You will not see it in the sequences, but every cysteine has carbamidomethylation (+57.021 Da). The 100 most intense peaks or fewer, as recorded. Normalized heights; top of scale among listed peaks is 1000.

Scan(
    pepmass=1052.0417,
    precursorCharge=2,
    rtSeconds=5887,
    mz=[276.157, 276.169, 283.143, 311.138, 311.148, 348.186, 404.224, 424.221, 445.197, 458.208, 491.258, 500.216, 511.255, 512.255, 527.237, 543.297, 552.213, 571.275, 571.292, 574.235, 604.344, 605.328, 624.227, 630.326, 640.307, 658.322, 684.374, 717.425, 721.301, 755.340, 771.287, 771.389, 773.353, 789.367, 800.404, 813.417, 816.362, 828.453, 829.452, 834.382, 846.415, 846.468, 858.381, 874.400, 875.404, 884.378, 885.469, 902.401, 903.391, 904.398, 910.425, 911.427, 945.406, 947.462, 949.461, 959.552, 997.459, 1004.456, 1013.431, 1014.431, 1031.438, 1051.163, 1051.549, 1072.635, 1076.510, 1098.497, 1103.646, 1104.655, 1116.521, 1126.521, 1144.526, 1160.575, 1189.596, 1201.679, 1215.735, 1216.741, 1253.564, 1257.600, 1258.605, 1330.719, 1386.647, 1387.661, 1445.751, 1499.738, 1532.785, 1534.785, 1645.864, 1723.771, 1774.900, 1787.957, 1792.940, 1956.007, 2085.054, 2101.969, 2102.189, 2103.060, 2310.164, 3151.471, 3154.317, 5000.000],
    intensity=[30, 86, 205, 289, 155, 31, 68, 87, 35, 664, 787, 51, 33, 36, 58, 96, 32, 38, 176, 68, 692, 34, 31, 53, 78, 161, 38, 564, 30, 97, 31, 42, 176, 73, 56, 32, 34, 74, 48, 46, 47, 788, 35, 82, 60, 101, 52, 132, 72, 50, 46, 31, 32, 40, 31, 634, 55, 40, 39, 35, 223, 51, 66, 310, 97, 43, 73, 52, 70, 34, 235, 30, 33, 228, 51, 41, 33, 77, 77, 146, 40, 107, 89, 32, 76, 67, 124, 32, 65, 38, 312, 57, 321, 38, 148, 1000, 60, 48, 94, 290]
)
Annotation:
y2 +TR: 276.17
y3 +Q: 404.22
y4 +S: 491.26
y5 +L: 604.34
y6 +I: 717.43
y7 +E: 846.47
y8 +L: 959.55
y9 +L: 1072.64
y10 +E: 1201.68
y11 +E: 1330.72
y12 +D: 1445.75
y13 +S: 1532.79
y14 +L: 1645.86
y15 +F: 1792.94
y16 +Y: 1956.01
b2 +FY: 311.14
b3 +F: 458.21
b4 +L: 571.29
b5 +S: 658.32
b6 +D: 773.35
b7 +E: 902.40
b8 +E: 1031.44
b9 +L: 1144.53
b10 +L: 1257.60
b11 +E: 1386.65
b12 +I: 1499.74
y7-18: 828.45
b5-18: 640.31
b6-18: 755.34
b7-18: 884.38
b8-18: 1013.43
b9-18: 1126.52
a2: 283.14
a4: 543.30
a5: 630.33
a7: 874.40
a9: 1116.52
p: 2103.06
int YFL: 424.22
int YFLS: 511.26
y7-18 iso1: 829.45
a7 iso1: 875.40
b8-18 iso1: 1014.43
b10 iso1: 1258.61
Peptide: FYFLSDEELLEILSQTR
Reliability: almost certain, 99%
Alternative assignments: none in contention
Modified residues: none
Formula: C97H147N21O31
Monoisotopic mass: 2102.0572 Da
Mass error: +5.5 ppm
Intensity explained: 74%
Bond coverage: 15 of 16
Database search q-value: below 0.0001
Precursor neutral mass: 2102.069 Da
Order taken from the database: T16-R17

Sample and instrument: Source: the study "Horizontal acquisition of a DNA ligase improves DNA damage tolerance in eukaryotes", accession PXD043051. The sample was obtained from Adineta vaga. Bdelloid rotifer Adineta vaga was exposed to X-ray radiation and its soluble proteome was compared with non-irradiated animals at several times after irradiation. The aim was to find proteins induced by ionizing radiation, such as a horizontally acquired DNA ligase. Conditions of this sample: material: whole animal soluble protein extract. Enzyme used for proteolysis: trypsin. What were the spectra measured on? timsTOF Pro.